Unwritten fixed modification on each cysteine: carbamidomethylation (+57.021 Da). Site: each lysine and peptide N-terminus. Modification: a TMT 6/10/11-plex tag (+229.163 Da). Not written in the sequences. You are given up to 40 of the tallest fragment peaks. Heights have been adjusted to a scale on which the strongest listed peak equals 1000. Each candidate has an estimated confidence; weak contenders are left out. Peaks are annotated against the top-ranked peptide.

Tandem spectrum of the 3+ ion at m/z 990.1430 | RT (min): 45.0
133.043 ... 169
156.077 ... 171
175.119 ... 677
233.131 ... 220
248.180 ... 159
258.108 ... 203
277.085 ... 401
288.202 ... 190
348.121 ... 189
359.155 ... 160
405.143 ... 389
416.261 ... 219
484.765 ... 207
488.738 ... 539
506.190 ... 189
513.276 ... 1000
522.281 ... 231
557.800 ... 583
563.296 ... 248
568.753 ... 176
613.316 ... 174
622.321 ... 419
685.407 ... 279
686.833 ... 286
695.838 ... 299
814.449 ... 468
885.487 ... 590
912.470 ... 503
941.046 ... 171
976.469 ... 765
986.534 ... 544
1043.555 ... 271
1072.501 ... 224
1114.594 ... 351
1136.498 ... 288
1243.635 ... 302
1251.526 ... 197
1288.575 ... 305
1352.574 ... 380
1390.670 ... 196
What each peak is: y1+ = 175.12, y2+ = 288.20, y3+ = 416.26, y4+ = 563.30, y8+ = 976.47, y8++ = 488.74, y9+ = 1136.50, y9++ = 568.75, y10+ = 1251.53, y11+ = 1352.57, b4+ = 685.41, b5+ = 814.45, b6+ = 885.49, b7+ = 986.53, b8+ = 1043.56, b9+ = 1114.59, b10+ = 1243.64, b11+ = 1390.67, y8-CH4SO+ = 912.47, y9-CH4SO+ = 1072.50, y11-CH4SO+ = 1288.58, internal GAE = 258.11, internal EM[Oxidation] = 277.09, internal AEM[Oxidation] = 348.12, internal EATG = 359.16, internal GAEM[Oxidation] = 405.14, Imm-C(cam) = 133.04
Possible sequences: {"LDNIEATGAEM[Oxidation]IITDCPGCVM[Oxidation]QIR": "99%"}
PTMs: oxidation on M11 and oxidation on M21
Elemental formula: C119[13C]4H207N32[15N]O43S4
Monoisotopic mass: 2967.4013 Da
Error: +2.0 ppm
Precursor neutral mass: 2967.407 Da

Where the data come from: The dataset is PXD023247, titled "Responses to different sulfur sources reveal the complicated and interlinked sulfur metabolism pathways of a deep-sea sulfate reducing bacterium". Species: Oceanidesulfovibrio marinus. Experimental condition: run type: fraction series; strain: CS1; material: cells. Proteolysis was carried out with trypsin. How were the spectra acquired? On Q Exactive Plus, using HCD.